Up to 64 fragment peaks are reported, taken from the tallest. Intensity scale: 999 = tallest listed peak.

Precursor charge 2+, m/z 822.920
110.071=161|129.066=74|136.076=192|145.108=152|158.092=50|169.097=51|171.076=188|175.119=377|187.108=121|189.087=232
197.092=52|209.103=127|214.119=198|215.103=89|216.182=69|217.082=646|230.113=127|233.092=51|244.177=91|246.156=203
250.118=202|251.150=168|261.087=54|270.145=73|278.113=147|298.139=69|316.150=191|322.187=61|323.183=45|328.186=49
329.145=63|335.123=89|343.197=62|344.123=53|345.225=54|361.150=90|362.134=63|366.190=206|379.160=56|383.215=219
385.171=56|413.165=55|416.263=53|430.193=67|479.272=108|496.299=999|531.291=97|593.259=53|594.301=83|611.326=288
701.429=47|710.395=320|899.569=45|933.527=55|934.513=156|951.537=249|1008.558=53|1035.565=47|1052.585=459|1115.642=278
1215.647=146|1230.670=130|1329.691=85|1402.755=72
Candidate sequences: {"TDVNYTQLVDLHAR": "99%"}
Modifications: none; Calculated mass: 1643.8267 Da; Matched intensity: 79%; Backbone bonds with an ion: 11 of 13; Observed mass: 1643.825 Da; Order taken from the database: T1-D2, Q7-L8
Annotated peaks: 110.071 = imm H, 136.076 = imm Y, 158.092 = y1-NH3, 175.119 = y1, 187.108 = int. DV-CO, 189.087 = a2, 209.103 = int. HA, 214.119 = int. VN, 215.103 = int. DV, 217.082 = b2, 230.113 = int. TQ, 246.156 = y2, 250.118 = int. NY-CO, 251.150 = int. LH, 278.113 = int. NY, 298.139 = b3-H2O, 316.150 = b3, 322.187 = int. LHA, 328.186 = int. LVD, 329.145 = int. DVN, 343.197 = int. TQL, 361.150 = int. NYT-H2O, 366.190 = y3-NH3, 379.160 = int. NYT, 383.215 = y3, 413.165 = b4-NH3, 430.193 = b4, 479.272 = y4-NH3, 496.299 = y4, 593.259 = b5, 594.301 = y5-NH3, 611.326 = y5, 710.395 = y6, 933.527 = y8-H2O, 934.513 = y8-NH3, 951.537 = y8, 1035.565 = y9-NH3, 1052.585 = y9, 1215.647 = y10, 1329.691 = y11

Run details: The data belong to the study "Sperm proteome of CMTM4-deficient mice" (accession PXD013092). organism=Mus musculus. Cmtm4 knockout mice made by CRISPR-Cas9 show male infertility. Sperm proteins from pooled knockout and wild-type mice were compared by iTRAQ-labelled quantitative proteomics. Experimental condition: material: sperm; itraq mix: Cmtm4 knockout and wild type. Digestion protease: trypsin. The instrument in this experiment was Q Exactive.